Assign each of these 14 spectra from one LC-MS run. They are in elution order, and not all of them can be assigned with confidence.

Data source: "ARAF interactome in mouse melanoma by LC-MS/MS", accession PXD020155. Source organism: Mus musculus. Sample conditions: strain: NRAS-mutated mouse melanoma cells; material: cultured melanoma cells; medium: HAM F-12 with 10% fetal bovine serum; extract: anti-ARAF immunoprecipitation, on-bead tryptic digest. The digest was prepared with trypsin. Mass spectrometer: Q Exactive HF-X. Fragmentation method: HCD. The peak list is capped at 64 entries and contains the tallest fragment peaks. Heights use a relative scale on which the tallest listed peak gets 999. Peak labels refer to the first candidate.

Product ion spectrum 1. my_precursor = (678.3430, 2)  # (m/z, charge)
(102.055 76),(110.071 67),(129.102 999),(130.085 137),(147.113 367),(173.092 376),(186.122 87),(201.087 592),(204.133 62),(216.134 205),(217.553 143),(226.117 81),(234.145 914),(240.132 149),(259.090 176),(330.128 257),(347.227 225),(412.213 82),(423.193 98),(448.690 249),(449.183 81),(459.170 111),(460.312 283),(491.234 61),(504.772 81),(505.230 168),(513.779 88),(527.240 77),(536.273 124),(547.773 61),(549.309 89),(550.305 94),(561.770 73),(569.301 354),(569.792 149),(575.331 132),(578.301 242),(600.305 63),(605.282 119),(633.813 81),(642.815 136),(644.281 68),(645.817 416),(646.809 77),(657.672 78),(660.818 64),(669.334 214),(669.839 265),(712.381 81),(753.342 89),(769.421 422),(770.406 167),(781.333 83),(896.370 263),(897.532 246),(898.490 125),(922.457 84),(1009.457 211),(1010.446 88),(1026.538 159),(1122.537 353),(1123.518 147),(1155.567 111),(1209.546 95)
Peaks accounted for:
y_1	147.113
y_2	234.145
y_3	347.227
y_4	460.312
y_5	575.331
y_7	769.421
y_8	897.532
y_9	1026.538
y_9^2	513.779
y_10^2	578.301
y_11^2	642.815
b_2	201.087
b_3	330.128
b_4	459.170
b_6	644.281
b_7	781.333
b_8	896.370
b_8^2	448.690
b_9	1009.457
b_9^2	505.230
b_10	1122.537
b_10^2	561.770
b_11^2	605.282
y_1-H2O	129.102
y_1-NH3	130.085
y_2-H2O	216.134
y_9-H2O^2	504.772
y_10-H2O^2	569.301
y_10-NH3^2	569.792
y_11-H2O^2	633.813
a_2	173.092
p-H2O^2	669.334
p-NH3^2	669.839
int KG	186.122
int EE	259.090
imm E	102.055
imm H	110.071
Peptide matches: {"AEEEKGHDLLSK": 0.99}

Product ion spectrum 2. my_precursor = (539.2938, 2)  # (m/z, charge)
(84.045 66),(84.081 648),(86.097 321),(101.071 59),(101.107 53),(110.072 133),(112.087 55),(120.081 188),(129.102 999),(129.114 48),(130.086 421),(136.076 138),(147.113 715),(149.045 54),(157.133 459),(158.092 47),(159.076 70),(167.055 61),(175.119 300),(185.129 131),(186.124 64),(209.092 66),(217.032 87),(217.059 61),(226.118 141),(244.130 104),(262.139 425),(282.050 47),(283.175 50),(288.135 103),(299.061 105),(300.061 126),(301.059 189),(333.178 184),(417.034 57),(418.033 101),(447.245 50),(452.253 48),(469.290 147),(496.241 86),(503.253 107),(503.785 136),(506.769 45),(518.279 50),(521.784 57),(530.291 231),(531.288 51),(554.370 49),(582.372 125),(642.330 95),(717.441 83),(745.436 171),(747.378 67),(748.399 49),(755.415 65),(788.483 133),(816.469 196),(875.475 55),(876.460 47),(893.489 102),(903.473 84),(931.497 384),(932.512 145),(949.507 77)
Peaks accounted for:
y_1	175.119
y_4	503.253
b_2	159.076
b_8	903.473
y_1-NH3	158.092
y_5-NH3	642.330
y_6-NH3	755.415
b_3-H2O	288.135
a_8	875.475
p-H2O^2	530.291
imm E-H2O	84.045
imm L/I	86.097
imm Q	101.071
imm R-NH3	112.087
imm F	120.081
imm R	129.114
Peptide matches: {"ASFLRAQER": 0.90}
Likely also present: ALQRIYADK, 2+, precursor 539.31. Ions: y_1 147.113, b_2 185.129, y_2 262.139, y_3 333.178, b_4 469.290, y_4 496.241, b_5 582.372, b_6 745.436, b_7 816.469, y_7 893.489, b_8 931.497

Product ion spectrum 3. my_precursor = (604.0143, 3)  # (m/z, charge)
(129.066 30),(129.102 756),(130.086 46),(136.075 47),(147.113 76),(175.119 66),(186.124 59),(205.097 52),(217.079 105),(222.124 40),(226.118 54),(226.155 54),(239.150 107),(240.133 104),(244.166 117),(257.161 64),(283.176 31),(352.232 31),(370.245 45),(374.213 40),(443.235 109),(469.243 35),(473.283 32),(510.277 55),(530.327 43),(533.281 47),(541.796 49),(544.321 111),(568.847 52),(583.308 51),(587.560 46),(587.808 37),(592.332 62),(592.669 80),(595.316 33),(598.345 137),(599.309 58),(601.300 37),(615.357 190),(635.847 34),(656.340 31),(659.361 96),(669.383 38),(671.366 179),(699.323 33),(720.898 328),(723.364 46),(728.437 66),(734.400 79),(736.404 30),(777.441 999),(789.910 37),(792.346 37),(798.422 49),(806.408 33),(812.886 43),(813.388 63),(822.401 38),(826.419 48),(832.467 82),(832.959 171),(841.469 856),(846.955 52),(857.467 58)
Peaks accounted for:
y_1	175.119
y_3	374.213
y_4	473.283
y_5	544.321
y_6	615.357
y_7	728.437
y_11^2	635.847
y_12^2	671.366
y_13^2	720.898
y_14^2	777.441
y_15^2	841.469
b_2	257.161
b_3	370.245
b_9^2	541.796
b_10^2	598.345
b_12^2	669.383
y_15-H2O^2	832.467
y_15-NH3^2	832.959
b_2-H2O	239.150
b_2-NH3	240.133
b_3-H2O	352.232
b_4-H2O^2	226.155
Peptide matches: {"KQLVAREQEIAAVQAR": 0.99}

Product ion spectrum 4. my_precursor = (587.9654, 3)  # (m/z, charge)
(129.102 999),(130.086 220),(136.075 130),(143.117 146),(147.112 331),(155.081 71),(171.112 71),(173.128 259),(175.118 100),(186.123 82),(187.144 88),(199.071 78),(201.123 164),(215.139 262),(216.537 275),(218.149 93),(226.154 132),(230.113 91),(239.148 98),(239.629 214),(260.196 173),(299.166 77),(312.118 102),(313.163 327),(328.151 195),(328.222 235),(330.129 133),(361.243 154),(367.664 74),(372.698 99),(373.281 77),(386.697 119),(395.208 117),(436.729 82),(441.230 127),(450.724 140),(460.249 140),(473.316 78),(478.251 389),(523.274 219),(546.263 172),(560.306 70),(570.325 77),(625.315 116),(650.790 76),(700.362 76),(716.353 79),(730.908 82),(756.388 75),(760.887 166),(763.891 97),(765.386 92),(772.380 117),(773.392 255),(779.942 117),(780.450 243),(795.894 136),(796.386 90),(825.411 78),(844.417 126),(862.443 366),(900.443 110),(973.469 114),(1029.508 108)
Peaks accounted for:
y_1	147.112
y_6	765.386
y_7	862.443
b_4	478.251
b_4^2	239.629
b_5	625.315
b_5^2	313.163
b_6	772.380
b_6^2	386.697
b_7	900.443
b_7^2	450.724
y_1-H2O	129.102
y_1-NH3	130.086
y_8-NH3	973.469
Peptide matches: {"RSPHFFQPTNQQFK": 0.90}

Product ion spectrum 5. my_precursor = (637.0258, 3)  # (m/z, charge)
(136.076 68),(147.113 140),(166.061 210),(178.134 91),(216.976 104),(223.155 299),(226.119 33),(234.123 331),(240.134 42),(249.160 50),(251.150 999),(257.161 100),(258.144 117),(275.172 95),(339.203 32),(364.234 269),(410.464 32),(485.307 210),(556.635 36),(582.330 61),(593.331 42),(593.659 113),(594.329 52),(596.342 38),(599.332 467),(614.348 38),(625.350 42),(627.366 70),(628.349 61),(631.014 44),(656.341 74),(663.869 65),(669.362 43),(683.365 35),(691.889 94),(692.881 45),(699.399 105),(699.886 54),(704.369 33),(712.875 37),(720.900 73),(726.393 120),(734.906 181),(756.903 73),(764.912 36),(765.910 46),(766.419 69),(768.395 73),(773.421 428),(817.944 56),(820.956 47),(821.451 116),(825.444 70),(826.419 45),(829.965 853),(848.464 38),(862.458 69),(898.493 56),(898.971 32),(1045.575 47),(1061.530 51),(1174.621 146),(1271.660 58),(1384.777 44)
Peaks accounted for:
y_1	147.113
y_2	275.172
y_4	485.307
y_5	614.348
y_11^2	627.366
y_12^2	691.889
y_13^2	773.421
y_14^2	829.965
y_15^2	898.493
y_15^3	599.332
b_2	251.150
b_3	364.234
b_5	656.341
b_12^2	712.875
b_14^2	817.944
y_2-H2O	257.161
y_2-NH3	258.144
y_5-H2O	596.342
y_13-NH3^2	764.912
y_14-H2O^2	820.956
y_14-NH3^2	821.451
b_12-NH3^2	704.369
a_2	223.155
a_5	628.349
p-H2O^3	631.014
int PLQ	339.203
imm Y	136.076
Peptide matches: {"LHLYEQGGRLKEPLQK": 0.99}

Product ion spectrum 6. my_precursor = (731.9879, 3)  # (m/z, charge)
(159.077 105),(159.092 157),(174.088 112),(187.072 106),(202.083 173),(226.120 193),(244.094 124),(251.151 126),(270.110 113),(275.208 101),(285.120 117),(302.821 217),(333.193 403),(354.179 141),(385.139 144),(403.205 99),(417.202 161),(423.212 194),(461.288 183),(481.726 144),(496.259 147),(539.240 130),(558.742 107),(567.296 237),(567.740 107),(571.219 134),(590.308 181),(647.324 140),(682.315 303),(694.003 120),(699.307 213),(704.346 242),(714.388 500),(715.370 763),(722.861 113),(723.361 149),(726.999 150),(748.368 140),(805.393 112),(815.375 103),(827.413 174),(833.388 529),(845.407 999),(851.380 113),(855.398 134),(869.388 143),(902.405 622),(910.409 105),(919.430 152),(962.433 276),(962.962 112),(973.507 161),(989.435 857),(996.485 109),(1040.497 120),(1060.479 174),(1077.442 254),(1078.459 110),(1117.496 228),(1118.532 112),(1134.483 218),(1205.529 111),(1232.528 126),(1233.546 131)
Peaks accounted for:
y_2	333.193
y_3	496.259
y_4	567.296
y_5	682.315
y_7	902.405
y_8	989.435
y_9	1060.479
y_10	1117.496
y_11	1232.528
b_5	590.308
b_6	647.324
b_7	704.346
b_8	833.388
b_8^2	417.202
b_9	962.433
b_9^2	481.726
b_10	1077.442
b_10^2	539.240
b_11	1134.483
b_11^2	567.740
b_12	1205.529
b_8-H2O	815.375
b_11-H2O^2	558.742
a_8	805.393
int TG	159.077
int GE	187.072
int GGE	244.094
imm W	159.092
Peptide matches: {"FGRQTGGEEDGASGYDAYWK": 0.99}

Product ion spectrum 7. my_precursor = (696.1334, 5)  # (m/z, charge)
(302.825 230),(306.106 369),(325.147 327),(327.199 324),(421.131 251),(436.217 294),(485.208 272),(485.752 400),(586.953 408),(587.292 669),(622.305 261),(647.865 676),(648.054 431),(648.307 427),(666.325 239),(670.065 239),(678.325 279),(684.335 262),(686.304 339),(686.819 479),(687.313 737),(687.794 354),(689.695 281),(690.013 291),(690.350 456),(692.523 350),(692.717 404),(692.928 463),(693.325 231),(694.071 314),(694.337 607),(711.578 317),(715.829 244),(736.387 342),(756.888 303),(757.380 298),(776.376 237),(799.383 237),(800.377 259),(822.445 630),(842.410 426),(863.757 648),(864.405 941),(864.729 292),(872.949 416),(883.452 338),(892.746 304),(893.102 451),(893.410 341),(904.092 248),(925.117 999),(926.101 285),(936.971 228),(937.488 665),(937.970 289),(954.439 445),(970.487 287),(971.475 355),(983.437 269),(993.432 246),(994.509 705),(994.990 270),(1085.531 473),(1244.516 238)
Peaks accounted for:
y_4	436.217
y_9	993.432
y_23^3	863.757
y_24^3	892.746
y_25^3	925.117
b_3-NH3	325.147
b_7-H2O	686.304
p-H2O^5	692.523
p-NH3^5	692.717
Peptide matches: {"QVNSTSSPSPEHLLAEDRVLDHAEENNAAM(ox)AK": 0.60, "none of these": 0.40}

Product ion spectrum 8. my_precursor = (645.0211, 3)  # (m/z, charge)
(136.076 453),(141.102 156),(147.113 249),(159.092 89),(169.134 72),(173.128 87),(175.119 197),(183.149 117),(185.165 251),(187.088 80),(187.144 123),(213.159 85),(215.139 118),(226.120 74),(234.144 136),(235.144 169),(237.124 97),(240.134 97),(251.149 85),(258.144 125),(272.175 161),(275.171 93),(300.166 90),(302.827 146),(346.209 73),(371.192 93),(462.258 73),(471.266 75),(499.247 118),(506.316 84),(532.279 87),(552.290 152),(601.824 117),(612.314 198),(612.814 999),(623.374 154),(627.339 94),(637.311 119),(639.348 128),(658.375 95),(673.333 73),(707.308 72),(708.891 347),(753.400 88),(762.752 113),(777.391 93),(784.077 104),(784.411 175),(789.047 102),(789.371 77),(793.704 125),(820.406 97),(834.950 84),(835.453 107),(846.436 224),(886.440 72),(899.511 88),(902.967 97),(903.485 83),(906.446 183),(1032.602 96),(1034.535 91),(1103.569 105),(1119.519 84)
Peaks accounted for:
y_1	147.113
y_2	234.144
y_4	462.258
y_7	777.391
y_8	906.446
y_9	1034.535
y_14^2	753.400
y_16^2	846.436
y_17^2	902.967
b_9	899.511
y_6-NH3	673.333
b_3-H2O^2	141.102
p-NH3^3	639.348
Peptide matches: {"KLGELTGTVKESLDEVSK": 0.99}

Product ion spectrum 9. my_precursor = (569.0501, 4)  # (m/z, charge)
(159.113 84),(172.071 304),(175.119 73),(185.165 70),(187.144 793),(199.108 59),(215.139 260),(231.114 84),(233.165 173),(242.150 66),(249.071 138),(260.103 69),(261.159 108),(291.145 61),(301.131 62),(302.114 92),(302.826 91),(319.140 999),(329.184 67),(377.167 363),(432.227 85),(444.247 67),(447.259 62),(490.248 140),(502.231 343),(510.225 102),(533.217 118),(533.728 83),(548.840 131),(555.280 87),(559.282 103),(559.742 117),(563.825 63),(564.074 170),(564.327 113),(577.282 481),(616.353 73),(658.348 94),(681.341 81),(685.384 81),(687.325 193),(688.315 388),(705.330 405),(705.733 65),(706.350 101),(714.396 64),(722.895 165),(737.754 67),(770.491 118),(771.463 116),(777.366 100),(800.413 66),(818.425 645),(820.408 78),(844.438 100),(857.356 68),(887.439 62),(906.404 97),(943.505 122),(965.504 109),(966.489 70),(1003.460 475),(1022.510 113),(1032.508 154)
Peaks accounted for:
y_6	777.366
y_7	906.404
y_8	1003.460
y_8^2	502.231
y_15^2	887.439
b_2	215.139
a_2	187.144
Peptide matches: {"TLVSVTKEGLELPEDEEEKK": 0.90}

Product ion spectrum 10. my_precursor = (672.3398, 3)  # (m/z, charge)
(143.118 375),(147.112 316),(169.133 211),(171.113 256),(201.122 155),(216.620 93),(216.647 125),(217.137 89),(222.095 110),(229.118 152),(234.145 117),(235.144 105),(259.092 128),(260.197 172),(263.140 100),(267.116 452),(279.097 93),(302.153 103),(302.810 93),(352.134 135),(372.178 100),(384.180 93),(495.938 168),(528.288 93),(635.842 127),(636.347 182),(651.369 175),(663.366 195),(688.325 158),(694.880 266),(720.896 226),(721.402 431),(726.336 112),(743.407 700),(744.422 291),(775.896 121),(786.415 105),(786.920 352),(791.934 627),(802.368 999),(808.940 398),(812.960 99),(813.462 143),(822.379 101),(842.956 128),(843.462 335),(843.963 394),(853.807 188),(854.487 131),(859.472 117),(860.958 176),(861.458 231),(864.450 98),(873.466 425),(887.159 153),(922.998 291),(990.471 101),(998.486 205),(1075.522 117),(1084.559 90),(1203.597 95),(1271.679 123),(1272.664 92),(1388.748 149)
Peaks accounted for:
y_1	147.112
y_9	1075.522
y_10	1203.597
y_13^2	775.896
y_15^2	860.958
b_3	352.134
y_2-NH3	201.122
y_6-H2O	651.369
a_2	267.116
y_15^2 isotope	861.458
Peptide matches: {"MYGLSFLKENYSHLNAK": 0.90}

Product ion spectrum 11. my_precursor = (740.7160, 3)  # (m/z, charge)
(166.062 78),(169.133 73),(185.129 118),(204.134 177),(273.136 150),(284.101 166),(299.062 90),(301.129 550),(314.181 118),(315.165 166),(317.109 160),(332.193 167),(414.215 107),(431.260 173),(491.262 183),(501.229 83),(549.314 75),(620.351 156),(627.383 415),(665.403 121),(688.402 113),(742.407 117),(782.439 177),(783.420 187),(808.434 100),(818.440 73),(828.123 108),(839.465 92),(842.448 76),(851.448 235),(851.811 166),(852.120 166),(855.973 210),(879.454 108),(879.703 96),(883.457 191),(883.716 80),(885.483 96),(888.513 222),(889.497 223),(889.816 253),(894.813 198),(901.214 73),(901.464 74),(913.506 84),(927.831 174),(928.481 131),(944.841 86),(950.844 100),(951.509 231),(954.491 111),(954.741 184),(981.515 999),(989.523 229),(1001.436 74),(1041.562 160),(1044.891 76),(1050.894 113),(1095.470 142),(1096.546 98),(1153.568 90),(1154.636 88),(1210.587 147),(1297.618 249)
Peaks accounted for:
y_12^2	665.403
y_14^2	782.439
y_15^2	855.973
Peptide matches: {"DQEHFSFPAPANPPLQRIR": 0.60, "none of these": 0.40}

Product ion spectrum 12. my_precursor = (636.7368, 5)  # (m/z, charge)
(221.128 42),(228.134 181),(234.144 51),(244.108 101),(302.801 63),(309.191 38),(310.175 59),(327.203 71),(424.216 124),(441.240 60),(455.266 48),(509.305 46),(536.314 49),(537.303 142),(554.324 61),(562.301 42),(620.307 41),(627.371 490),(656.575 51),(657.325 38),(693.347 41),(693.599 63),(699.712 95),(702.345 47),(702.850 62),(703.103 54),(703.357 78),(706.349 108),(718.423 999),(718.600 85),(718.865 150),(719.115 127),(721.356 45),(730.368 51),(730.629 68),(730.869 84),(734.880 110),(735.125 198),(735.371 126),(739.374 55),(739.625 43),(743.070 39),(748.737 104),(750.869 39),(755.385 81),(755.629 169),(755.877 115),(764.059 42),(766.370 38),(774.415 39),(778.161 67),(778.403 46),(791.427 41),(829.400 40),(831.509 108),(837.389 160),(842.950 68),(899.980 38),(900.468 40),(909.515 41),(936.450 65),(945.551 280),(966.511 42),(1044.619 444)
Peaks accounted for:
y_2	234.144
y_9	966.511
y_15^2	842.950
y_15^3	562.301
y_19^3	699.712
y_20^3	748.737
b_6	706.349
b_7	837.389
b_8	936.450
b_13-H2O^2	739.374
Peptide matches: {"ASYRLDMVFGIELKEVQPHGQTYALVSK": 0.90}

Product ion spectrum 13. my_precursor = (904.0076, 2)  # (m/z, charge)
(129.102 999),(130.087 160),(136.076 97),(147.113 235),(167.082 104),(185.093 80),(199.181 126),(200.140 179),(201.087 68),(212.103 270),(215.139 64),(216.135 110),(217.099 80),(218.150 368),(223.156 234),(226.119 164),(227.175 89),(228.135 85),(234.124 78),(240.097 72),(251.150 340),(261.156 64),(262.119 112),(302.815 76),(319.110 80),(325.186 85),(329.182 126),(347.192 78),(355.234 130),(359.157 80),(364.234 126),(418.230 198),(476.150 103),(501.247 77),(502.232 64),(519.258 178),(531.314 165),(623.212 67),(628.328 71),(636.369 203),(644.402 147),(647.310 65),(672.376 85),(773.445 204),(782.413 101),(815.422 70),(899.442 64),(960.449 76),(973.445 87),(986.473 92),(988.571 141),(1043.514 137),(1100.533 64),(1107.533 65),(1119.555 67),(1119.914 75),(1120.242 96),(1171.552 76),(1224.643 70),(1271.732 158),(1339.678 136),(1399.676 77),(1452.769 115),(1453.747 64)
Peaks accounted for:
y_1	147.113
y_10	1224.643
y_11	1339.678
y_12	1452.769
b_2	227.175
b_3	355.234
y_1-H2O	129.102
y_1-NH3	130.087
y_13-NH3^2	782.413
a_2	199.181
Peptide matches: {"LLQLDEEFQLFKGVK": 0.90}

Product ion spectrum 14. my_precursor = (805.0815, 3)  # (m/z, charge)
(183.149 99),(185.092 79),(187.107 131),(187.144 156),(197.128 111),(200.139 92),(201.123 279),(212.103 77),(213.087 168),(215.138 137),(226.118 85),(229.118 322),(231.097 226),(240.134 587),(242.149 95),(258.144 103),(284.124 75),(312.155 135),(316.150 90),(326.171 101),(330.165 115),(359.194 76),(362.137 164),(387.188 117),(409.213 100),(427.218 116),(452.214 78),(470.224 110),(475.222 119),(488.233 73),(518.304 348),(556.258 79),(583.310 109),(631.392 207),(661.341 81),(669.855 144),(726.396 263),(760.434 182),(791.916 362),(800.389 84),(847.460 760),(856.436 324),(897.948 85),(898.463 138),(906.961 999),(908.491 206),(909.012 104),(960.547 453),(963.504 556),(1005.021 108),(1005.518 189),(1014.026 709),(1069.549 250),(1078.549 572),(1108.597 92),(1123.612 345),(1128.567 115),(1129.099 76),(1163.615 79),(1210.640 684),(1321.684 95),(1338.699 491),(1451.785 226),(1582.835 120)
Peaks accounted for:
y_5	518.304
y_6	631.392
y_7	760.434
y_8	847.460
y_9	960.547
y_10	1123.612
y_11	1210.640
y_12	1338.699
y_12^2	669.855
y_13	1451.785
y_13^2	726.396
y_14	1582.835
y_14^2	791.916
y_15^2	856.436
y_16^2	906.961
y_17^2	963.504
y_18^2	1014.026
y_19^2	1078.549
b_3	258.144
b_4	387.188
b_5	488.233
y_2-H2O	200.139
y_2-NH3	201.123
y_12-NH3	1321.684
y_12-NH3^2	661.341
y_16-H2O^2	897.948
y_18-H2O^2	1005.021
y_18-NH3^2	1005.518
y_19-H2O^2	1069.549
b_3-H2O	240.134
b_5-H2O	470.224
b_6-H2O	583.310
a_4	359.194
int SV	187.107
int TL-CO	187.144
int TL-H2O	197.128
int ET-H2O	213.087
int TL	215.138
int VE	229.118
int ET	231.097
int LQ	242.149
int VET-H2O	312.155
int SVE	316.150
int VET	330.165
int TEM	362.137
int LTEM	475.222
Peptide matches: {"ASVETLTEMLQSYISEIGRSAK": 0.99}